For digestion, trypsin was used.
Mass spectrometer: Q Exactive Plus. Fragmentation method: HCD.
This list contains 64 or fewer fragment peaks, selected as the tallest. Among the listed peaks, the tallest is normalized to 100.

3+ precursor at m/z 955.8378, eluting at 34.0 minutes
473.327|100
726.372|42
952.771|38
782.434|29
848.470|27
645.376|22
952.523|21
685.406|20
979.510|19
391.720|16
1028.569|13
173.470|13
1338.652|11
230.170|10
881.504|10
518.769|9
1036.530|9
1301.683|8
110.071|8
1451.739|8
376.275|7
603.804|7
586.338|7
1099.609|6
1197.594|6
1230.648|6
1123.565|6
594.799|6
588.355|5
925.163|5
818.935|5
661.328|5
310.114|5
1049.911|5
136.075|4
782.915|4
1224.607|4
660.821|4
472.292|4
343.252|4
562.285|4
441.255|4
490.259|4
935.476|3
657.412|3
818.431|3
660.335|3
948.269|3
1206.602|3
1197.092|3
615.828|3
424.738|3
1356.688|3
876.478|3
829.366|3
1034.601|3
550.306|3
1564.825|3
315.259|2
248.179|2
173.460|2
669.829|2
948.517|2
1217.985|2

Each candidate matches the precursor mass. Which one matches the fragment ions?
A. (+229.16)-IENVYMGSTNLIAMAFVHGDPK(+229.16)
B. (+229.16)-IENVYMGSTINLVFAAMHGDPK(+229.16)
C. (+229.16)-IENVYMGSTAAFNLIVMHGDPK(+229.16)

Which one? A, (+229.16)-IENVYMGSTNLIAMAFVHGDPK(+229.16).

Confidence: 99%
Peak identities: 110.071 [imm. H]; 136.075 [imm. Y]; 230.170 [tag ion]; 310.114 [internal HGD]; 315.259 [a1]; 343.252 [b1]; 376.275 [y1]; 391.720 [y5^2]; 441.255 [y6^2]; 472.292 [b2]; 473.327 [y2]; 550.306 [y8^2]; 586.338 [b3]; 588.355 [y3]; 615.828 [y9^2]; 645.376 [y4]; 657.412 [a4]; 685.406 [b4]; 782.434 [y5]; 848.470 [b5]; 881.504 [y6]; 979.510 [b6]; 1028.569 [y7]; 1036.530 [b7]; 1099.609 [y8]; 1123.565 [b8]; 1197.092 [b20^2]; 1197.594 [b20^2 M+1]; 1206.602 [b9-18]; 1224.607 [b9]; 1230.648 [y9]; 1301.683 [y10]; 1338.652 [b10]; 1451.739 [b11]; 1564.825 [b12]